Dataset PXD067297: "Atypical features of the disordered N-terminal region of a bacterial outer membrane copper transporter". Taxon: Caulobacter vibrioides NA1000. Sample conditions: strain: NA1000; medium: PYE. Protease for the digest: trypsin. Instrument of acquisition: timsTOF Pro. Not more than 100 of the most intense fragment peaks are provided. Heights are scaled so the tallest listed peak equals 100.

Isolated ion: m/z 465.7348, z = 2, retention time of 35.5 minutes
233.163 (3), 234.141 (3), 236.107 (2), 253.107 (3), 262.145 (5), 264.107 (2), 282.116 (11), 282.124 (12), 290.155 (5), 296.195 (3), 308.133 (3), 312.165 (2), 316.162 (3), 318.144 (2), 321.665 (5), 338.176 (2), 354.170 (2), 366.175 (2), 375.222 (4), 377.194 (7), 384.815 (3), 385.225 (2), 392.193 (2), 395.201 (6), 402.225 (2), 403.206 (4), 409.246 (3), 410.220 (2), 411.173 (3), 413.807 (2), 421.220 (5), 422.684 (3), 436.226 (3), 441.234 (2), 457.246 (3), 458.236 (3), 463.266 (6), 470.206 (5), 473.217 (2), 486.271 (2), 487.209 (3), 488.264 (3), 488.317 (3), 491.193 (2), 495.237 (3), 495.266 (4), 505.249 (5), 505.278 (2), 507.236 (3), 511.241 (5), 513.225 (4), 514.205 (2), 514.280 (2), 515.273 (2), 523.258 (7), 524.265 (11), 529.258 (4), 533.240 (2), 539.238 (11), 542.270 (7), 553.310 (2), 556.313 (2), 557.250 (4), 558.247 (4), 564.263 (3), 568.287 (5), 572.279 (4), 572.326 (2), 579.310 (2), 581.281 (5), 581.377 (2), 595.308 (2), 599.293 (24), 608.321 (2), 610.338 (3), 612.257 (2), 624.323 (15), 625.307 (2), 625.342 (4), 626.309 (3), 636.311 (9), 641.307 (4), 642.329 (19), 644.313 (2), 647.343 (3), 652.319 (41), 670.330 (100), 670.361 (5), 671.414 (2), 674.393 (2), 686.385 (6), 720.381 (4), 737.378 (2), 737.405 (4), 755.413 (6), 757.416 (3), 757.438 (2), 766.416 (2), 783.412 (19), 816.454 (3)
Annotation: b3-18 at 264.107, b4-18 at 377.194, b4 at 395.201, b5-18 at 524.265, b5 at 542.270, b6-18 at 581.281, b6 at 599.293, b7-18 at 652.319, b7 at 670.330, a8 at 755.413, b8 at 783.412
Top candidate: GHSIFGAIE
Conf.: 98%
Lower-ranked matches: none close
Calculated mass: 929.4607 Da
Matched intensity: 41%
Bond coverage: 5 of 8
Protein's organism: Caulobacter vibrioides
Precursor neutral mass: 929.455 Da
Peptide ends: one end was not made by the enzyme
Residues the ladder does not order: G1-I4